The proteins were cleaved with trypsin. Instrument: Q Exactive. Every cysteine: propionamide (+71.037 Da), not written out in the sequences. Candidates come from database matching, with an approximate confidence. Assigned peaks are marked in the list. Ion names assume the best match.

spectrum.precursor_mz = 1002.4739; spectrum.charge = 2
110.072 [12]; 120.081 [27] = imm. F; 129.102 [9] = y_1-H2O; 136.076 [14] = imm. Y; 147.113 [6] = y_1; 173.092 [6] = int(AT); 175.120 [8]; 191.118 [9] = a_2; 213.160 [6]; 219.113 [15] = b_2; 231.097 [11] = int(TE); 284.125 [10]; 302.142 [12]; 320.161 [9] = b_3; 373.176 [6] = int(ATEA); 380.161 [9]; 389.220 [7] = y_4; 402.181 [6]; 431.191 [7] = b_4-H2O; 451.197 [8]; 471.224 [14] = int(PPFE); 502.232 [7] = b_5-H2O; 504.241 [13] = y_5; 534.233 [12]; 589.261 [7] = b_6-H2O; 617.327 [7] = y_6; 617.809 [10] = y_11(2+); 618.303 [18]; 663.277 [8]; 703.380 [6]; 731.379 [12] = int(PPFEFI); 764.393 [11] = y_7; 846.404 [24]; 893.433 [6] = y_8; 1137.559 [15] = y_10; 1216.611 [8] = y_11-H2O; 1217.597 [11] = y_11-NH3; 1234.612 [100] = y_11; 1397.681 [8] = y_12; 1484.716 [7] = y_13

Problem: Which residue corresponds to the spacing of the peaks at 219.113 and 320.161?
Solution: The gap amounts to 101.048; the matching residue is threonine (T) at residue mass 101.048.

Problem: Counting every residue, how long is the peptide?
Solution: Number of residues: 18.

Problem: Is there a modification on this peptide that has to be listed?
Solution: No modification to report.

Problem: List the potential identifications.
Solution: {"FATEASYPPFEFIDAGNK": "99%"}

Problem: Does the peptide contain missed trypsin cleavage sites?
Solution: No.

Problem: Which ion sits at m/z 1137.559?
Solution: The ion y_10 gives the peak at m/z 1137.559; it corresponds to the last 10 residues (PFEFIDAGNK), charge 1+.

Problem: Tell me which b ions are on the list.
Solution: b2 and b3.